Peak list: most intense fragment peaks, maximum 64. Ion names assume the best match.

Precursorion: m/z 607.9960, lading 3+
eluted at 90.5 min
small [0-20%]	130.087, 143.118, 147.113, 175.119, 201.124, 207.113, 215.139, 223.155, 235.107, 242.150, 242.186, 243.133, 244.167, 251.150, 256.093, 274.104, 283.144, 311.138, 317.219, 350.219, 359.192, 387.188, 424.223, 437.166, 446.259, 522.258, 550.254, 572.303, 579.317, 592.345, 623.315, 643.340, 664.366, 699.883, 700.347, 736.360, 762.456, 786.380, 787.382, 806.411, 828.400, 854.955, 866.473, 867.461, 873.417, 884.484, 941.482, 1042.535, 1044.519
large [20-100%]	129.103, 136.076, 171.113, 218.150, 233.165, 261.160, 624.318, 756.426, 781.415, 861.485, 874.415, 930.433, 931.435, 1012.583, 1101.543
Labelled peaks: y1-H2O = 129.103, y1-NH3 = 130.087, imm. Y = 136.076, y1 = 147.113, y2-NH3 = 201.124, y2 = 218.150, a2 = 233.165, b2 = 261.160, y3 = 317.219, b3 = 424.223, int YASD = 437.166, y4 = 446.259, y12^2 = 664.366, y13^2 = 699.883, y7 = 756.426, y14^2 = 781.415, y15^2 = 854.955, y8-H2O = 866.473, y8-NH3 = 867.461, y8 = 884.484, y9 = 1012.583
Match: LFYASDIKQPNVEVAK [almost certain, 99%]
Calculated mass: 1820.9672 Da
Share of listed intensity explained: 45%
Bond coverage: 11 of 15
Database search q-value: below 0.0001
Likely interfering peptide: GSELQNYFTR (2+), giving y1 = 175.119, b3 = 274.104, b4 = 387.188, y5 = 700.347, y6 = 828.400, y7 = 941.482

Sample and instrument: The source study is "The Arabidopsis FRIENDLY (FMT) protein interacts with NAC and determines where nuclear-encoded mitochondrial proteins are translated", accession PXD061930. Species of origin: Arabidopsis thaliana. The study asks which proteins are near the Arabidopsis FRIENDLY (FMT) protein during translation, using TurboID proximity labelling. Seedlings expressing Turbo-FMT or the Turbo-YFP control were labelled with biotin, with or without prior cycloheximide to block translation. Biotinylated proteins were purified and identified by LC-MS/MS. Digestion enzyme: trypsin. The mass spectrometer was Q Exactive Plus.